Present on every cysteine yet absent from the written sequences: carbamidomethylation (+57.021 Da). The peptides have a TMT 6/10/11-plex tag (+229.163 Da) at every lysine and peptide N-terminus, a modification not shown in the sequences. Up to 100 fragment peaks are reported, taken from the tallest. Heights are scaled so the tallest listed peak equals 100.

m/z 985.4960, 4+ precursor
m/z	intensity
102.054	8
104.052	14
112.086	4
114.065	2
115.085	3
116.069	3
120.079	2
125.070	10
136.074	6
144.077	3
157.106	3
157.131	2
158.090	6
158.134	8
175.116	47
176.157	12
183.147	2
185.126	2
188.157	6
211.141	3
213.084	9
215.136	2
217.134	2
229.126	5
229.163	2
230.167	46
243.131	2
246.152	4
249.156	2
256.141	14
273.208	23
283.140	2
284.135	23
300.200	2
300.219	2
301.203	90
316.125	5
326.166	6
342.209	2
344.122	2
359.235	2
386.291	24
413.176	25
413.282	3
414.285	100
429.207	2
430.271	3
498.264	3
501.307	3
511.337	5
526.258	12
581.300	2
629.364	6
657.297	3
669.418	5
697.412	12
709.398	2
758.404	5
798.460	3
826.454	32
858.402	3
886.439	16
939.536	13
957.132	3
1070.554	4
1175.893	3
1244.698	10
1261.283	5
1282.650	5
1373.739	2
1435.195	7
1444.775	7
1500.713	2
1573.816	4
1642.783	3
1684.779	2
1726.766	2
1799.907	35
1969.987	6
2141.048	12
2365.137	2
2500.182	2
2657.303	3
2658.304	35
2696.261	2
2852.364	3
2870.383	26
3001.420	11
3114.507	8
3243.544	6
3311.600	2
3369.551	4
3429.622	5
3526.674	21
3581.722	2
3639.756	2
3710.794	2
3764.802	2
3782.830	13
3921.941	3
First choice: ALPWEIMPDLYFYRDPEEAEKEEQAALAR (prob. 0.90)
Modified residues: only the fixed ones
Formula: C174[13C]8H274N40[15N]2O53S
Calculated monoisotopic mass: 3937.9966 Da
Precursor mass error: -10.6 ppm
Share of listed intensity explained: 74%
Bonds covered: 20 of 28
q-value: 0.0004
Source protein: Small ribosomal subunit protein uS2 (v1g198553, A7RKS5)
Position in protein: 192-220
Organism: Nematostella vectensis
Measured neutral mass: 3937.955 Da
Order not fixed by the main ion series: P8-D9, L10-D15, P16-E17, K21-E22
Fragment assignments: 102.054 -> Imm-E, 104.052 -> Imm-M, 112.086 -> Imm-R-NH3, 120.079 -> Imm-F, 136.074 -> Imm-Y, 157.106 -> y1-H2O, 157.131 -> int AL-CO, 158.090 -> y1-NH3, 175.116 -> y1, 183.147 -> int LP-CO, 185.126 -> int AL, 211.141 -> int LP, 213.084 -> int PD, 215.136 -> int EI-CO, 229.126 -> y2-NH3, 230.167 -> intact tag, 243.131 -> int EI, 246.152 -> y2, 256.141 -> int PW-CO, 273.208 -> a1, 284.135 -> int PW, 301.203 -> b1, 316.125 -> int WE, 326.166 -> int PDL, 342.209 -> y3-NH3, 344.122 -> int MPD, 359.235 -> y3, 386.291 -> a2, 413.176 -> int PWE, 414.285 -> b2, 429.207 -> int WEI, 430.271 -> y4, 501.307 -> y5, 511.337 -> b3, 526.258 -> int LPWE, 629.364 -> y6, 657.297 -> int PWEIM, 669.418 -> a4, 697.412 -> b4, 758.404 -> y7, 798.460 -> a5, 826.454 -> b5, 886.439 -> y20+++, 939.536 -> b6, 957.132 -> y22+++, 1175.893 -> y27+++, 1244.698 -> y9, 1282.650 -> b9, 1373.739 -> y10, 1435.195 -> y22++, 1444.775 -> y11, 1500.713 -> y23++, 1573.816 -> y12, 1799.907 -> y14, 1969.987 -> prec++, 2657.303 -> y20, 2852.364 -> y22-NH3

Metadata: Sample origin: Nematostella vectensis. Mesoglea decellularized with N-lauryl-sarcosinate and water washes; proteins solubilized in 1 M DTT at 90 °C, TCA precipitated, SP3 trypsin digestion, TMT10plex labelling pooled as TMT9plex, offline high pH RP fractionation, LC-MS/MS on Q Exactive. Sample conditions: material: decellularized mesoglea (extracellular matrix). Proteins were cut into peptides with trypsin. The measurements were made on Q Exactive.